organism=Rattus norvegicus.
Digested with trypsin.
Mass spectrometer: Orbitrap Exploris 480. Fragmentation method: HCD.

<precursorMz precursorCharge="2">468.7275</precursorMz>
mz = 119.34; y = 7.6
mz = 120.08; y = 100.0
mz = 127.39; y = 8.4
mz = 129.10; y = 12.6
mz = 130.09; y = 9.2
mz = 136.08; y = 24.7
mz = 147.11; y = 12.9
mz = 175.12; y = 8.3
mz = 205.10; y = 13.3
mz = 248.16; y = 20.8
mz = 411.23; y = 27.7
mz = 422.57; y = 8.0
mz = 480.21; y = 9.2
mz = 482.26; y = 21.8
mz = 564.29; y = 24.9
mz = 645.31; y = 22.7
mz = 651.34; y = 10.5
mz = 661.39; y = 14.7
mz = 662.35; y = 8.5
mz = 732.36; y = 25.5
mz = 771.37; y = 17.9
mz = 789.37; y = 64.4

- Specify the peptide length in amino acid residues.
  Its length is 8 residues.

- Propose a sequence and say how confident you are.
  FGSYAYTK - confident, 99%

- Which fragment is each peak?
  imm(F) (120.08), y7 (789.37), y3 (411.23), y6 (732.36), imm(Y) (136.08), y5 (645.31), y4 (482.26), y2 (248.16), y7-H2O (771.37), b2 (205.10), y1 (147.11), y1-H2O (129.10), y1-NH3 (130.09)

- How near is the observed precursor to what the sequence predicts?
  By calculation the m/z is 468.7267, which means an error of +1.7 ppm.

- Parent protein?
  Gamma-aminobutyric acid receptor subunit alpha-3 (Gabra3, P20236), residues 209 to 216.

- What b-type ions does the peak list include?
  b2.